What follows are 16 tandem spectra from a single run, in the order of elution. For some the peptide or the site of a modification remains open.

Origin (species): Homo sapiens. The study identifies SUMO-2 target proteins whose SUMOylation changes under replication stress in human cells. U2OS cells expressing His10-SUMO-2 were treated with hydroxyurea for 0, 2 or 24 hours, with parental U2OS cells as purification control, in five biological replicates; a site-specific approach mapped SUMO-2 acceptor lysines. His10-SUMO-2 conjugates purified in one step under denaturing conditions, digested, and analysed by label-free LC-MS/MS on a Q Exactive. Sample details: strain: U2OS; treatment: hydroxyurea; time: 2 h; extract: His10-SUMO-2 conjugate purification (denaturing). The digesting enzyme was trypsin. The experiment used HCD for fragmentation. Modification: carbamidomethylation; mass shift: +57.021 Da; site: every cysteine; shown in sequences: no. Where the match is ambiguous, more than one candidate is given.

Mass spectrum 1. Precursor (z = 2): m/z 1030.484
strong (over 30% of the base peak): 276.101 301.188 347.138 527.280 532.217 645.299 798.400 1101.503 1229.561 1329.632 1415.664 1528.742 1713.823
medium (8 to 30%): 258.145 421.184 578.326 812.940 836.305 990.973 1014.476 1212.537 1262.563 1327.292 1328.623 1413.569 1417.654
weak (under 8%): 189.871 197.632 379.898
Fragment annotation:
- 276.101: b2
- 301.188: y3
- 347.138: b3
- 527.280: y5
- 532.217: b5
- 645.299: b6
- 798.400: y8
- 1014.476: y10
- 1101.503: y11
- 1212.537: y12-NH3
- 1229.561: y12
- 1262.563: b12
- 1328.623: y13
- 1415.664: y14
- 1528.742: y15
- 1713.823: y17
Peptide: M[Oxidation]QAGQISVQSSEPSSPEPGK (99%)

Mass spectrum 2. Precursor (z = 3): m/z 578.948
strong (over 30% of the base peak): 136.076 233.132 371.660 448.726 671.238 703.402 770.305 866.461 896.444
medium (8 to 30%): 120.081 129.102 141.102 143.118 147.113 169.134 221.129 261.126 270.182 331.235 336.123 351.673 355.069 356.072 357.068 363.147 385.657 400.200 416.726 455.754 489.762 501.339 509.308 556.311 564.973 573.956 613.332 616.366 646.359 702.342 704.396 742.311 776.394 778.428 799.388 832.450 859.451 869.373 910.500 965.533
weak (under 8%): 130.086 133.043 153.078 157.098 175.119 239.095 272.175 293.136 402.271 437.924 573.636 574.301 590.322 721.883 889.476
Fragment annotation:
- 129.102: y1-H2O
- 130.086: y1-NH3
- 133.043: a1
- 136.076: imm(Y)
- 147.113: y1
- 331.235: y3
- 336.123: b5++
- 385.657: b6++
- 402.271: y4
- 501.339: y5
- 616.366: y6
- 671.238: b5
- 703.402: y7
- 742.311: a6
- 770.305: b6
- 866.461: y8
- 869.373: b7
- 965.533: y9
Peptide: CVHCNVVYSDVAALK (99%)

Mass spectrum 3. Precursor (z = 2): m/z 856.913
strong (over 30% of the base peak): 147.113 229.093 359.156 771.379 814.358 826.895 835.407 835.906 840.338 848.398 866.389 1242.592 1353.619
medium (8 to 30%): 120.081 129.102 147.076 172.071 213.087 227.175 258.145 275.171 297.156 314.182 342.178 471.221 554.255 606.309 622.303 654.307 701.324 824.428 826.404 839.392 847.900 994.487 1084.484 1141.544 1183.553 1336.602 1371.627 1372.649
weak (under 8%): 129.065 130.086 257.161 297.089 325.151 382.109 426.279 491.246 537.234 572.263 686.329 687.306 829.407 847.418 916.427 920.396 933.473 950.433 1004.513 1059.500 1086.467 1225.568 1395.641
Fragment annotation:
- 120.081: imm(F)
- 129.102: y1-H2O
- 130.086: y1-NH3
- 147.113: y1
- 172.071: b1
- 213.087: int. PD
- 229.093: b2
- 257.161: y2-H2O
- 258.145: y2-NH3
- 275.171: y2
- 314.182: a3
- 325.151: b3-NH3
- 342.178: b3
- 471.221: b4
- 491.246: y4
- 554.255: b5-H2O
- 572.263: b5
- 654.307: y5
- 686.329: y11++
- 701.324: b6-H2O
- 771.379: y13++
- 829.407: b7-H2O
- 847.418: b7
- 847.900: precursor-H2O++
- 848.398: precursor-NH3++
- 866.389: y7
- 994.487: y8
- 1059.500: b9
- 1141.544: y9
- 1225.568: y10-NH3
- 1242.592: y10
- 1353.619: y11-H2O
- 1371.627: y11
Peptide: [Carbamyl]-QGLETFKPDYSEQK (99%)

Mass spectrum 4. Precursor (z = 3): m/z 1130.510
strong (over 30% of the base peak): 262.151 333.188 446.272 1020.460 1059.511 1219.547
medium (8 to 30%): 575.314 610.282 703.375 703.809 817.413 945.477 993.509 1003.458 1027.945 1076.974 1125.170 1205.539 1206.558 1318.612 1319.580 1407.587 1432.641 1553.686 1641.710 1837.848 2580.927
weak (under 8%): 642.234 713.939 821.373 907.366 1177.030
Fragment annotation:
- 262.151: y2
- 333.188: y3
- 446.272: y4
- 575.314: y5
- 610.282: y10++
- 703.375: y6
- 703.809: b13++
- 817.413: y7
- 907.366: b8
- 945.477: y8
- 1020.460: b9
- 1059.511: y9
- 1076.974: b20-NH3++
- 1205.539: b11
- 1219.547: y10
- 1318.612: y11
- 1319.580: b12
- 1407.587: b25++
- 1432.641: y12
- 1553.686: b14
Peptide: KFDEGENSLGQNSFSTTNNVCNQNQEIASR picked at isotope +1 (90%)

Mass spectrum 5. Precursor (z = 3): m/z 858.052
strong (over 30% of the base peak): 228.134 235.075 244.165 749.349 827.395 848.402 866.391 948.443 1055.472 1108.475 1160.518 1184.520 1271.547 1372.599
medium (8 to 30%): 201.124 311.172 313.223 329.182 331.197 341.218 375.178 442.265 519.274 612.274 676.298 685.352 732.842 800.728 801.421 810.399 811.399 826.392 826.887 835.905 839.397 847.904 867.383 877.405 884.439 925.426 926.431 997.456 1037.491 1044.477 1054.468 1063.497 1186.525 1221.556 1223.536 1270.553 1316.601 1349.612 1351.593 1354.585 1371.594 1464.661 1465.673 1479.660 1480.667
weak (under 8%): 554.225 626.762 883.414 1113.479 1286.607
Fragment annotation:
- 201.124: b2
- 244.165: y2
- 329.182: b6-H2O++
- 331.197: y3
- 375.178: y7++
- 612.274: b10++
- 676.298: b11++
- 685.352: y7-CH4SO
- 732.842: b12++
- 749.349: y7
- 877.405: y8
- 948.443: y9
- 1044.477: y10-CH4SO
- 1063.497: b9
- 1108.475: y10
- 1186.525: y20++
- 1221.556: y11
- 1223.536: b10
- 1349.612: y12
- 1351.593: b11
- 1464.661: b12
- 1465.673: b12 M+1
Peptide: VTFNGRDCLCQLCAQPM[Oxidation]SSSPK (90%)

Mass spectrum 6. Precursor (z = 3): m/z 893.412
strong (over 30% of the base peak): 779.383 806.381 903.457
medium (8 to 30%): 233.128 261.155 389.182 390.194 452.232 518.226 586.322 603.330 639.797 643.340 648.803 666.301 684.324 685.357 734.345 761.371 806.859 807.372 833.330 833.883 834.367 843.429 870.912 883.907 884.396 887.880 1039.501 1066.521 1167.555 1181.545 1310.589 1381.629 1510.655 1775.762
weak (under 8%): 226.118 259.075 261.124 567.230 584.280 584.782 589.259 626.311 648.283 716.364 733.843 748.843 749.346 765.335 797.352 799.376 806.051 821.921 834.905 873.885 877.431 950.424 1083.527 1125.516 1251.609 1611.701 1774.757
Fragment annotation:
- 233.128: int. PY-CO
- 261.124: int. PY
- 261.155: y2
- 389.182: int. PYQ
- 390.194: y3
- 452.232: y8++
- 518.226: int. PYQE
- 567.230: b4
- 584.280: b9++
- 584.782: b9++ M+1
- 586.322: y5
- 589.259: int. PYQEA
- 626.311: y6-NH3
- 639.797: b10-H2O++
- 643.340: y6
- 648.283: b5-H2O
- 648.803: b10++
- 666.301: b5
- 684.324: b11++
- 748.843: b12++
- 749.346: b12++ M+1
- 761.371: b6-H2O
- 779.383: b6
- 797.352: b13-H2O++
- 887.880: b14++
- 903.457: y8
- 1039.501: b8
- 1066.521: y9
- 1167.555: b9
- 1181.545: y10
- 1310.589: y11
- 1381.629: y12
- 1510.655: y13
- 1611.701: b13
- 1774.757: b14
- 1775.762: b14 M+1
Peptide: EYHHVLPYQEAEDYPYGPVENK picked at isotope +1 (90%)

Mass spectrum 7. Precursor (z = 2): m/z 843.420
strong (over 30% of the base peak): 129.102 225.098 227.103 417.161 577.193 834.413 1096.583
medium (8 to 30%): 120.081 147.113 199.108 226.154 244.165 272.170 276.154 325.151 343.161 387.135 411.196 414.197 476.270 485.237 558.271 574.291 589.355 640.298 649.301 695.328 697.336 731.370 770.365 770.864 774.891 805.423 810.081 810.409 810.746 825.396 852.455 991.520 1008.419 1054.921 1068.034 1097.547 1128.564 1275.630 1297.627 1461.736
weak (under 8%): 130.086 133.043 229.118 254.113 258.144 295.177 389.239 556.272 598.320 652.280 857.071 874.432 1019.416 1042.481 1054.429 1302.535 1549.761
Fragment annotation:
- 120.081: imm(F)
- 129.102: y1-H2O
- 130.086: y1-NH3
- 147.113: y1
- 225.098: b2
- 258.144: y2-H2O
- 276.154: y2
- 389.239: y3
- 411.196: b4
- 476.270: y4
- 556.272: y9-NH3++
- 558.271: b5
- 589.355: y5
- 640.298: b11-H2O++
- 649.301: b11++
- 695.328: b6
- 731.370: y12++
- 770.365: b13++
- 770.864: b13++ M+1
- 774.891: y13++
- 805.423: y7
- 834.413: precursor-H2O++
- 991.520: y8
- 1128.564: y9
- 1275.630: y10
- 1461.736: y12
Peptide: HSSVFHWTDLSLEK (99%)

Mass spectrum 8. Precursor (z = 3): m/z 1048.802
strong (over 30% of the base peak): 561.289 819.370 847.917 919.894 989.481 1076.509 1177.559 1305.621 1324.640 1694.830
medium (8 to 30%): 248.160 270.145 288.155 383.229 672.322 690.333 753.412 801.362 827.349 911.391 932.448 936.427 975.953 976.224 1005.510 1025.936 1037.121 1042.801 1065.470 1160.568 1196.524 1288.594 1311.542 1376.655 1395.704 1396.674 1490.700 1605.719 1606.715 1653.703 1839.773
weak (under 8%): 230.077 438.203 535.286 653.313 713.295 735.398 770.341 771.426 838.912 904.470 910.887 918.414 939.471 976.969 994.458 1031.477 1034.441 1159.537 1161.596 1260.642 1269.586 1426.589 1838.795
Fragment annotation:
- 230.077: int. DN
- 248.160: y2
- 561.289: y5
- 653.313: y12++
- 672.322: y6-H2O
- 690.333: y6
- 713.295: b12++
- 801.362: y7-H2O
- 819.370: y7
- 827.349: b14++
- 910.887: b16-H2O++
- 911.391: b16-NH3++
- 918.414: b8-H2O
- 919.894: b16++
- 932.448: y8
- 936.427: b8
- 989.481: y9
- 1025.936: b18-NH3++
- 1034.441: b18++
- 1042.801: precursor-NH3+++
- 1065.470: b9
- 1076.509: y10
- 1159.537: y11-H2O
- 1177.559: y11
- 1196.524: b10
- 1288.594: y12-NH3
- 1305.621: y12
- 1311.542: b11
- 1376.655: y13
- 1490.700: y14
- 1605.719: y15
- 1606.715: y15 M+1
- 1653.703: b14
- 1838.795: b16
Peptide: EDSEFTKVEMDNLDNAQTSGIEEPSETK picked at isotope +1 (90%)

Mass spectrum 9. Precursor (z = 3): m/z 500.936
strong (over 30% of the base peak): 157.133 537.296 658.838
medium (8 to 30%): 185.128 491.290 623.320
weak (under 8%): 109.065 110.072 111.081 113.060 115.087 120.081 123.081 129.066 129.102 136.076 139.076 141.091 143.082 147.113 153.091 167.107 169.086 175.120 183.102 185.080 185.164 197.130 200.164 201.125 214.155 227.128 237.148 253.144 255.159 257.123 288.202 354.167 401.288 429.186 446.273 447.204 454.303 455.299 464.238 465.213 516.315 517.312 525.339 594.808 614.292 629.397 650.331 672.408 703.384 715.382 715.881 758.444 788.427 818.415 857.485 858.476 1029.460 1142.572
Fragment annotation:
- 129.066: int. AG
- 157.133: a2
- 175.120: y1
- 185.128: b2
- 288.202: y2
- 446.273: y4
- 517.312: y5
- 537.296: y9++
- 594.808: y10++
- 623.320: y11++
- 650.331: y12-NH3++
- 658.838: y12++
- 703.384: y6
- 715.382: y13++
- 715.881: y13++ M+1
- 818.415: y7
- 1142.572: b11
Peptide: ALAGDVRDWASAIR (99%)

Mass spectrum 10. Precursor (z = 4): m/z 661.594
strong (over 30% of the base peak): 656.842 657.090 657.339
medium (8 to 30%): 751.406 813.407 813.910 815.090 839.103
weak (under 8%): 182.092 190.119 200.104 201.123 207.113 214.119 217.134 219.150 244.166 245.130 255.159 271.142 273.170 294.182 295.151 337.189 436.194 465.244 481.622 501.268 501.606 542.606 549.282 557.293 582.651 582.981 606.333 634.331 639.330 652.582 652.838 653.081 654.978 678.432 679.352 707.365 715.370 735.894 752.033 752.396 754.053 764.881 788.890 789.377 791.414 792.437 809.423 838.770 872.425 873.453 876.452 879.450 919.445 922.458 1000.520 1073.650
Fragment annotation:
- 182.092: b2-H2O
- 200.104: b2
- 271.142: b3
- 436.194: y3
- 542.606: y13+++
- 549.282: y4
- 606.333: y9++
- 656.842: precursor-H2O++++
- 657.090: precursor-NH3++++
- 657.339: precursor-NH3++++ M+1
- 707.365: y11++
- 715.370: y17+++
- 764.881: y12++
- 791.414: y19+++
- 809.423: y6
- 813.407: y13++
- 813.910: y13++ M+1
- 815.090: y20+++
- 838.770: y21+++
- 839.103: y21+++ M+1
- 872.425: b8-NH3
- 1000.520: b9-NH3
Peptide: QAAIDRFSKPDSDRFVFLLCTR picked at isotope +1 (90%)

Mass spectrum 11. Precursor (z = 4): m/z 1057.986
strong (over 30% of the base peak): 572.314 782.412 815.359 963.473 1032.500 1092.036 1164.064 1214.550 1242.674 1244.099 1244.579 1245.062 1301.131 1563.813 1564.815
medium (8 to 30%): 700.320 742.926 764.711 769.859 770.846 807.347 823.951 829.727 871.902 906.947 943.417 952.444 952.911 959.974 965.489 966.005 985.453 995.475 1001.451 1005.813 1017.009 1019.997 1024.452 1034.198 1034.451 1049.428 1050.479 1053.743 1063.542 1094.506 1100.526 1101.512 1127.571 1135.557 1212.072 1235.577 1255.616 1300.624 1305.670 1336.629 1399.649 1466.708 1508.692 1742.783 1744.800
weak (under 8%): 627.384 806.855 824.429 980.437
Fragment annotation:
- 572.314: b5
- 627.384: y5
- 770.846: b14-H2O++
- 782.412: y13++
- 806.855: b15-NH3++
- 815.359: b15++
- 829.727: y22+++
- 871.902: b16++
- 943.417: b17-NH3++
- 963.473: y16++
- 980.437: b18++
- 1001.451: b9
- 1005.813: y27+++
- 1019.997: y17++
- 1053.743: precursor-NH3++++
- 1063.542: y18++
- 1092.036: y19++
- 1100.526: b10
- 1127.571: y9
- 1135.557: y20++
- 1164.064: y21++
- 1214.550: b11
- 1235.577: y22-NH3++
- 1244.099: y22++
- 1300.624: y23++
- 1301.131: y23++ M+1
- 1563.813: y13
- 1564.815: y13 M+1
- 1742.783: b16
Peptide: NSTIRPGCDVNPSCALCGSGSINTM[Oxidation]PPEIHYEAPLLER (90%)

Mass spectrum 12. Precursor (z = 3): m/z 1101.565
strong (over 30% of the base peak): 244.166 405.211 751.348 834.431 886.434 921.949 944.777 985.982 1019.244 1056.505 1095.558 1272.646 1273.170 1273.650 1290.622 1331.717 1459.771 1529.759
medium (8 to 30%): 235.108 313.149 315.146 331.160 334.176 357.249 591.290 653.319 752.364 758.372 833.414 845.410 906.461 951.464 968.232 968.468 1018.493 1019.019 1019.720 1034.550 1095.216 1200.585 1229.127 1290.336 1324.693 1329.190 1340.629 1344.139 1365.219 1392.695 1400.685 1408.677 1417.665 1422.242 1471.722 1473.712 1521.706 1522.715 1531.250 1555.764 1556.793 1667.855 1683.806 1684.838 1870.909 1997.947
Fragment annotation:
- 244.166: y2
- 313.149: b3-H2O
- 331.160: b3
- 357.249: y3
- 752.364: b15-H2O++
- 758.372: b7
- 834.431: y16++
- 845.410: b8
- 886.434: b17++
- 921.949: b18++
- 985.982: b20++
- 1034.550: y9
- 1095.216: precursor-H2O+++
- 1095.558: precursor-NH3+++
- 1229.127: y24++
- 1272.646: y25++
- 1329.190: y26++
- 1331.717: y12
- 1459.771: y14
- 1521.706: b15
- 1522.715: b15 M+1
- 1529.759: b30++
- 1667.855: y16
Peptide: DKSENALSGGQSSLFIHAGAPTVSSENFILPK picked at isotope +1 (90%)

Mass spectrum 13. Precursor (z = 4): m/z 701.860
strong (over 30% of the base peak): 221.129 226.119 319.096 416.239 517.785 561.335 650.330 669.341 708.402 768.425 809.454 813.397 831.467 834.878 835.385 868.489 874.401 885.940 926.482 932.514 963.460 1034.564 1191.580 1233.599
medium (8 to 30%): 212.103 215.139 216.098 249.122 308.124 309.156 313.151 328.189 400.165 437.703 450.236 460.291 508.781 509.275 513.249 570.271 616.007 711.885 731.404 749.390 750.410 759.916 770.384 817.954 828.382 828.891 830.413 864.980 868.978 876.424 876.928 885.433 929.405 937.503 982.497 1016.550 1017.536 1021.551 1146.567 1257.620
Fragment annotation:
- 212.103: b2
- 400.165: b4
- 460.291: y4
- 508.781: y9-H2O++
- 509.275: y9-NH3++
- 513.249: b5
- 517.785: y9++
- 561.335: y5
- 570.271: b6
- 669.341: b7
- 708.402: y6
- 750.410: y13++
- 770.384: b8
- 809.454: y7
- 828.891: b16++
- 876.424: b17-H2O++
- 876.928: b17-NH3++
- 885.433: b17++
- 885.940: b17++ M+1
- 937.503: y8
- 1016.550: y9-H2O
- 1017.536: y18++
- 1034.564: y9
Peptide: NPMGIGVTATNFTTHNIPQTFTTAIR picked at isotope +1 (65%) / NPMGIGVTATN[Deamidated]FTTHNIPQTFTTAIR (20%)

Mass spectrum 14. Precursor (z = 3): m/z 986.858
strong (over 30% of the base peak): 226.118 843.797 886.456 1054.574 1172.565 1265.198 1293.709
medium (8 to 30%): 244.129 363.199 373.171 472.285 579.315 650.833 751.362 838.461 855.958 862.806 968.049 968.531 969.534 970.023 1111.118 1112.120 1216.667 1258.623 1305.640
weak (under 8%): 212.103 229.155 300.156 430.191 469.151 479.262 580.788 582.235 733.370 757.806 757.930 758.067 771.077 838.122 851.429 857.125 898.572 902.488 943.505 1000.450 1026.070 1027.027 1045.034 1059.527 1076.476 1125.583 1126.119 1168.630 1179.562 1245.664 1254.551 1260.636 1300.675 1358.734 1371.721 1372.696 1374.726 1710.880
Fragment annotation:
- 212.103: int. PN
- 226.118: b2-H2O
- 244.129: b2
- 300.156: int. IEG
- 373.171: b3
- 430.191: b4
- 479.262: int. PPNLG
- 650.833: y12++
- 851.429: b8
- 855.958: y16++
- 862.806: y25+++
- 969.534: y18++
- 1026.070: y19++
- 1054.574: y20++
- 1111.118: y21++
- 1172.565: y11
- 1216.667: y23++
- 1265.198: y24++
- 1293.709: y25++
- 1300.675: y12
- 1710.880: y16
Peptide: [Carbamyl]-SIEGPPNLGINLPLSIKPATQNSANQNK (90%)

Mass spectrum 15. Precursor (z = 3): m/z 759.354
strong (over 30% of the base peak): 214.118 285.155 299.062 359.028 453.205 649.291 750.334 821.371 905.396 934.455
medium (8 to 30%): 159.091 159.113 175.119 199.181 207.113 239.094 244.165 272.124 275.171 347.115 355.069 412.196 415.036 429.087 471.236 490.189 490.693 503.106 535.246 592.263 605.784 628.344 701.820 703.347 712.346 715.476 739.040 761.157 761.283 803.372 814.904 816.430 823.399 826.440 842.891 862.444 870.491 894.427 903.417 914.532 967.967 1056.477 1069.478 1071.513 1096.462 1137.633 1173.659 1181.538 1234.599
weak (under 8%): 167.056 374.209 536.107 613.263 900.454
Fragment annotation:
- 159.091: imm(W)
- 175.119: y1
- 214.118: b2
- 285.155: b3
- 347.115: int. WC
- 412.196: int. PWQ
- 471.236: b4
- 535.246: y5
- 592.263: y6
- 613.263: b5-H2O
- 649.291: y7
- 750.334: y8
- 803.372: y9-H2O
- 821.371: y9
- 823.399: y16++
- 903.417: y17++
- 934.455: y10
- 1234.599: y13
Peptide: [Carbamyl]-AVAWCPWQSNVLATGGGTSDR (99%)

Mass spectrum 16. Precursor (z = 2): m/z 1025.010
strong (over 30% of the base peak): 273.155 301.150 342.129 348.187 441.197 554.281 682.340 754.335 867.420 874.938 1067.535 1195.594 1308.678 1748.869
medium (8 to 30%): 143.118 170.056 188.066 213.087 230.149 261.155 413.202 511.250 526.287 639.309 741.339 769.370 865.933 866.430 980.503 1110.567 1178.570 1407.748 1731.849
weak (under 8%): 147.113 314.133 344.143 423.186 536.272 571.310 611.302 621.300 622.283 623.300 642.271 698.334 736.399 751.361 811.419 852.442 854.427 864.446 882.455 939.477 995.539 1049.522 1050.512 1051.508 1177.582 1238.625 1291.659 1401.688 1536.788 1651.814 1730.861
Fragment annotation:
- 147.113: y1
- 170.056: b2-H2O
- 188.066: b2
- 213.087: int. PD
- 261.155: y2
- 273.155: a3
- 301.150: b3
- 342.129: int. PDE
- 344.143: int. DEV
- 348.187: y3
- 441.197: int. PDEV
- 511.250: y4
- 554.281: int. PDEVL
- 621.300: y5-H2O
- 622.283: y5-NH3
- 639.309: y5
- 642.271: b6
- 682.340: int. PDEVLQ
- 741.339: b7
- 754.335: y6
- 854.427: b8
- 865.933: y15-H2O++
- 866.430: y15-NH3++
- 867.420: y7
- 874.938: y15++
- 980.503: y8
- 1049.522: y9-H2O
- 1050.512: y9-NH3
- 1051.508: b10-H2O
- 1067.535: y9
- 1177.582: y10-H2O
- 1178.570: y10-NH3
- 1195.594: y10
- 1291.659: y11-NH3
- 1308.678: y11
- 1407.748: y12
- 1536.788: y13
- 1651.814: y14
- 1730.861: y15-H2O
- 1731.849: y15-NH3
- 1748.869: y15
Peptide: [Carbamyl]-SGIPDEVLQSILDQYSNK (99%)